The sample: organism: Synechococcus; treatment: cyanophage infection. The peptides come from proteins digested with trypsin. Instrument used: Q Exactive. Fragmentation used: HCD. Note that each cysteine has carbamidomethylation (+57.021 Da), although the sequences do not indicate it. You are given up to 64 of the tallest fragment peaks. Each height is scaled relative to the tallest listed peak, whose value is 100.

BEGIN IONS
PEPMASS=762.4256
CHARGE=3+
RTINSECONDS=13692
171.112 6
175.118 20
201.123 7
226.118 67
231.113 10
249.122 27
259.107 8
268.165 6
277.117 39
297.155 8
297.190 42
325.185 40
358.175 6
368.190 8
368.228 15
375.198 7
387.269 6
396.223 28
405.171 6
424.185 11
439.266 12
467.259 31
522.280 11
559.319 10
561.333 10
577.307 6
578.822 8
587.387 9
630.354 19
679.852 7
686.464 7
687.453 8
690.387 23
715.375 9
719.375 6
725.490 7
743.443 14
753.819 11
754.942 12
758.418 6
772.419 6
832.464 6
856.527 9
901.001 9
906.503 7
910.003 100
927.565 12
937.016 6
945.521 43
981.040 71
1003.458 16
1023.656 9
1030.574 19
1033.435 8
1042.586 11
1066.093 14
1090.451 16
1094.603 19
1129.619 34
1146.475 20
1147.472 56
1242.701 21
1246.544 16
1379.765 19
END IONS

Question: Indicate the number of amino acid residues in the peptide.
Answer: 24 residues.

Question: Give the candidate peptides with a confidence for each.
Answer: PGAVAAPTAGLHLSDALLAAIAER (confidence 0.99)

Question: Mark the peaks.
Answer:
  175.118 y_1
  375.198 y_3
  559.319 y_5
  630.354 y_6
  743.443 y_7
  856.527 y_8
  927.565 y_9
  1042.586 y_10
  1129.619 y_11
  1242.701 y_12
  1379.765 y_13
  690.387 y_13++
  910.003 y_18++
  945.521 y_19++
  981.040 y_20++
  1030.574 y_21++
  1066.093 y_22++
  1094.603 y_23++
  226.118 b_3
  325.185 b_4
  396.223 b_5
  467.259 b_6
  906.503 b_11
  522.280 b_12++
  578.822 b_13++
  679.852 b_15++
  715.375 b_16++
  358.175 y_3-NH3
  901.001 y_18-H2O++
  937.016 y_19-NH3++
  297.190 a_4
  368.228 a_5
  439.266 a_6
  171.112 int. AV
  201.123 int. LS
  577.307 int. PTAGLH

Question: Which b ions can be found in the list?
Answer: b3, b4, b5, b6, b11, b12, b13, b15 and b16.

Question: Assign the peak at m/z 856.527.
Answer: m/z 856.527, ion y_8, the last 8 residues (LLAAIAER), charge 1+.

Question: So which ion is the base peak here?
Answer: It is y_18++ at m/z 910.003: the last 18 residues (PTAGLHLSDALLAAIAER), charge 2+.